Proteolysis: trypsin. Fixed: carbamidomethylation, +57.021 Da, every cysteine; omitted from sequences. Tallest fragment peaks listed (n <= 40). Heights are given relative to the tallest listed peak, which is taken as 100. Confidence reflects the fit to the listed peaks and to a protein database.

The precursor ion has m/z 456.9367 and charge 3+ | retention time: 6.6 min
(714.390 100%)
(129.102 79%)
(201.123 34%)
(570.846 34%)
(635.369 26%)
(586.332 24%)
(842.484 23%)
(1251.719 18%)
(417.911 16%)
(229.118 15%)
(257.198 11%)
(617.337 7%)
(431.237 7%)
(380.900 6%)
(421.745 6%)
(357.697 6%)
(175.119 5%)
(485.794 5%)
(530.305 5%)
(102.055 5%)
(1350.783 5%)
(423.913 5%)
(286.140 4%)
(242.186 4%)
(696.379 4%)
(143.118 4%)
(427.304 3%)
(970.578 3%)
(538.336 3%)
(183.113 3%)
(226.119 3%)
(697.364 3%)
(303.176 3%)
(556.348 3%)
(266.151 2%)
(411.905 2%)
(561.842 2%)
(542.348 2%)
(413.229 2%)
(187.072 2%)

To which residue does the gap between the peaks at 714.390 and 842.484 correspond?
Difference 128.094, in line with lysine (K) (residue mass 128.095).

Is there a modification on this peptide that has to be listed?
No reportable modification.

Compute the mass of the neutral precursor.
1367.788 Da, where the mass equals 3 times (m/z − 1.00728).

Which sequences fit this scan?
VEGLKKPSVQQR [99%]

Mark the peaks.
[(714.390, "y6+"), (201.123, "a2+"), (570.846, "y10++"), (635.369, "y11++"), (842.484, "y7+"), (1251.719, "y11-H2O+"), (229.118, "b2+"), (257.198, "int. KK"), (617.337, "y5+"), (431.237, "y3+"), (380.900, "y10+++"), (421.745, "y7++"), (357.697, "y6++"), (175.119, "y1+"), (485.794, "y8++"), (530.305, "y4+"), (102.055, "imm(E)"), (423.913, "y11+++"), (286.140, "b3+"), (242.186, "int. LK"), (696.379, "y6-H2O+"), (427.304, "int. GLKK"), (970.578, "y8+"), (697.364, "y6-NH3+"), (303.176, "y2+"), (561.842, "y10-H2O++"), (413.229, "y7-NH3++"), (187.072, "int. EG")]